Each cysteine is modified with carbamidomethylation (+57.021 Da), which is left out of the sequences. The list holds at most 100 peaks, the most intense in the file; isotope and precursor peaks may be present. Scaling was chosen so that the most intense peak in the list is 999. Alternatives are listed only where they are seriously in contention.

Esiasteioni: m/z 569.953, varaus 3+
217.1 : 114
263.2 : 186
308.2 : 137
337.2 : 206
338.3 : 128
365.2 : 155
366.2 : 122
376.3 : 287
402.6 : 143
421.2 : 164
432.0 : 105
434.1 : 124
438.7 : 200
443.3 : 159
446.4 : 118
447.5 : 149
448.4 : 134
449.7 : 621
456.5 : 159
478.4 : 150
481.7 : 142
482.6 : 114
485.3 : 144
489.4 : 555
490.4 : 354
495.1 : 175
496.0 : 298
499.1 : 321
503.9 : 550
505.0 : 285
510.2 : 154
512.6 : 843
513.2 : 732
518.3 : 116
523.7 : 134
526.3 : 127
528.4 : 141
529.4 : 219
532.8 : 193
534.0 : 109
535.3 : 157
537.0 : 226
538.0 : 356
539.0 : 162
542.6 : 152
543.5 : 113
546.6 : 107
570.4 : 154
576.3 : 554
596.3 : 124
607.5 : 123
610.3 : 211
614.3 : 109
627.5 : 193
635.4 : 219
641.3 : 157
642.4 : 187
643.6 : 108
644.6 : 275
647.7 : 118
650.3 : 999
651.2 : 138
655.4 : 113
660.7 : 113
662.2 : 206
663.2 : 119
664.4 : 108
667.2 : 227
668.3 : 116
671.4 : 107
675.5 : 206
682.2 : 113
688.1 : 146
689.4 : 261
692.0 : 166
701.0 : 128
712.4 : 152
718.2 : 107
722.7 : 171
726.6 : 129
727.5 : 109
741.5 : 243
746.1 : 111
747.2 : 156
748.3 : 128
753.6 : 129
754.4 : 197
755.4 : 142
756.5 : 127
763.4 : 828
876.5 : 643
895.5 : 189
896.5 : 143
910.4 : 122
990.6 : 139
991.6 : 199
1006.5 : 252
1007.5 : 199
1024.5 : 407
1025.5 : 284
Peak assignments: 308.2 -> b_2, 421.2 -> b_3, 446.4 -> b_9++, 489.4 -> y_5, 518.3 -> b_4, 576.3 -> y_6, 610.3 -> b_12++, 644.6 -> y_14++, 662.2 -> b_6, 689.4 -> y_7, 701.0 -> y_15++
Top hit: FCLPGSAASQLSGSVAR
Reliability: 0.90
Chemical formula: C72H118N22O24S | Calculated mass: 1706.8410 Da | Bonds covered: 8 of 16 | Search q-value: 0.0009 | Protein match: Immunoglobulin superfamily, member 9B (Igsf9b, A0ABK0LEX9) | Location: 1334-1350 | Organism: Rattus norvegicus | Neutral mass: 1706.837 Da | Residues the ladder does not order: F1-C2, G5-S6, A7-S9, G13-R17

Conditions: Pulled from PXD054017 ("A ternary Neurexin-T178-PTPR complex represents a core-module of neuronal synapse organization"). Organisms in this study: Mus musculus and Rattus norvegicus. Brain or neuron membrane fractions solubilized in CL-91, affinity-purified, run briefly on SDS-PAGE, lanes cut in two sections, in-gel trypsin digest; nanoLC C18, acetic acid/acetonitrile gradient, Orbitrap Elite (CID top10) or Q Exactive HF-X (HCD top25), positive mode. Sample details: material: brain membrane fraction; treatment: affinity purification with anti-NRX1A; method: Orbitrap Elite, CID top10. The digesting enzyme was trypsin. Fragmentation | CID. Low-resolution MS/MS; allow 0.5 m/z on fragment masses.